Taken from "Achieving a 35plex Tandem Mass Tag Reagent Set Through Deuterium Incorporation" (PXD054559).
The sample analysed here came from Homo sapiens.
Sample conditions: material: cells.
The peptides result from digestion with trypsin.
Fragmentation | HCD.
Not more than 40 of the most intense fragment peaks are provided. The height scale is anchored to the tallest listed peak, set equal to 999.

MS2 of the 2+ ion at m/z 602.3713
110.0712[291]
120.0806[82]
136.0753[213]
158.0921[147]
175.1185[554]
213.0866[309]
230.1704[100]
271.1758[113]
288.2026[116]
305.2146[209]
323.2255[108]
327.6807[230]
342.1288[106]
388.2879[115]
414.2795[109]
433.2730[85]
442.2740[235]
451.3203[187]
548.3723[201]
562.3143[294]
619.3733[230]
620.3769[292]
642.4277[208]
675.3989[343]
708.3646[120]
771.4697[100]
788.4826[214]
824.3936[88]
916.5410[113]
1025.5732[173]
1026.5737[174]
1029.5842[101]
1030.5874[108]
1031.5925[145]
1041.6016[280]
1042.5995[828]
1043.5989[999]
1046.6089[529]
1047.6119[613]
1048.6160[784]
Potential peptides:
* (tmtpro)-QELLQLR (0.99)
PTMs: a TMTpro tag on the N-terminus
Formula: C47[13C]7H95N13[15N]2O15
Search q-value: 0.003
Measured neutral mass: 1202.728 Da
Order not fixed by the main ion series: none
Explained peaks:
| m/z | ion |
|---|---|
| 158.0921 | y1-NH3 |
| 175.1185 | y1 |
| 271.1758 | y2-NH3 |
| 288.2026 | y2 |
| 305.2146 | whole tag |
| 433.2730 | b1 |
| 562.3143 | b2 |
| 642.4277 | y5 |
| 675.3989 | b3 |
| 771.4697 | y6 |
| 788.4826 | b4 |
| 916.5410 | b5 |